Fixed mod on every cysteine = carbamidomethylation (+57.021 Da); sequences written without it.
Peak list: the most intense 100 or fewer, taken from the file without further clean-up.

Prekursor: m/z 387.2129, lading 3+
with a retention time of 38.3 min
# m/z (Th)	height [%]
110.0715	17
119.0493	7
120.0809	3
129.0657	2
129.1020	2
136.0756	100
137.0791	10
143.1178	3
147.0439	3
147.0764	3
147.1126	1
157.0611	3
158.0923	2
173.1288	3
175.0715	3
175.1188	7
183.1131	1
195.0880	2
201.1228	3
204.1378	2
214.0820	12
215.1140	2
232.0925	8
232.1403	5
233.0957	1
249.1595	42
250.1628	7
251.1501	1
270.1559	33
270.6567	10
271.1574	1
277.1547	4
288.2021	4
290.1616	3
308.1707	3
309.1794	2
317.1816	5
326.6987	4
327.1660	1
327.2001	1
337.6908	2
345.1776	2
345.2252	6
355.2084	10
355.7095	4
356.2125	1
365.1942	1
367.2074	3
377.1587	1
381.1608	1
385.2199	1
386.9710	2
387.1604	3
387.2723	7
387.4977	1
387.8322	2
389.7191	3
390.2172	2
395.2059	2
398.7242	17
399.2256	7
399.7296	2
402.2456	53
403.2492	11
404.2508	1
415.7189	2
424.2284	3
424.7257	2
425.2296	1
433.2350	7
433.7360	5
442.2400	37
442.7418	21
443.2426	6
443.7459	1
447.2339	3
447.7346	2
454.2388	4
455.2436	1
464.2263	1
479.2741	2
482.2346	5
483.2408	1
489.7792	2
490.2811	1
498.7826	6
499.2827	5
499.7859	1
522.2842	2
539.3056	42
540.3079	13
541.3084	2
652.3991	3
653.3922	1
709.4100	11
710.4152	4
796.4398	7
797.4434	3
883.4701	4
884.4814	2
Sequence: YLSSGLHGLGR
Match confidence: 99%
Elemental formula: C51H82N16O15; Monoisotopic mass: 1158.6146 Da; Protein match: pre-mRNA splicing regulator USH1G (USH1G, Q495M9); Position in protein: 321-331; Taxon: Homo sapiens
Fragment assignments:
- y_1 +R, 175.1188
- y_2 +G, 232.1403
- y_3 +L, 345.2252
- y_4 +G, 402.2456
- y_5 +H, 539.3056
- y_5^2+, 270.1559
- y_6^2+ +L, 326.6987
- y_7 +G, 709.4100
- y_7^2+, 355.2084
- y_8 +S, 796.4398
- y_8^2+, 398.7242
- y_9 +S, 883.4701
- y_9^2+, 442.2400
- y_10^2+ +L, 498.7826
- b_2 +YL, 277.1547
- y_1-17, 158.0923
- y_2-17, 215.1140
- y_4-17, 385.2199
- y_8-18^2+, 389.7191
- y_9-18^2+, 433.2350
- y_10-18^2+, 489.7792
- a_2, 249.1595
- SS-28 internal, 147.0764
- SS-18 internal, 157.0611
- LS-28 internal, 173.1288
- SS internal, 175.0715
- LS-18 internal, 183.1131
- HG internal, 195.0880
- LS internal, 201.1228
- SSG-18 internal, 214.0820
- SSG internal, 232.0925
- LH internal, 251.1501
- GLH internal, 308.1707
- LSSG internal, 345.1776
- GLHG internal, 365.1942
- SGLH internal, 395.2059
- imm(H), 110.0715
- imm(Y), 136.0756
- imm(Y) M+1, 137.0791
- SSG internal M+1, 233.0957
- a_2 M+1, 250.1628
- y_5^2+ M+1, 270.6567
- y_5^2+ M+2, 271.1574
- y_6^2+ M+1, 327.2001
- y_7^2+ M+1, 355.7095
- y_7^2+ M+2, 356.2125
- y_8-18^2+ M+1, 390.2172
- y_8^2+ M+1, 399.2256
- y_8^2+ M+2, 399.7296
- y_4 M+1, 403.2492
- y_4 M+2, 404.2508
- y_9-18^2+ M+1, 433.7360
- y_9^2+ M+1, 442.7418
- y_9^2+ M+2, 443.2426
- y_9^2+ M+3, 443.7459
- y_10-18^2+ M+1, 490.2811
- y_10^2+ M+1, 499.2827
- y_10^2+ M+2, 499.7859
- y_5 M+1, 540.3079
- y_5 M+2, 541.3084
- y_7 M+1, 710.4152
- y_8 M+1, 797.4434
- y_9 M+1, 884.4814

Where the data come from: Sample source (organism): Homo sapiens. Dissociation method: HCD.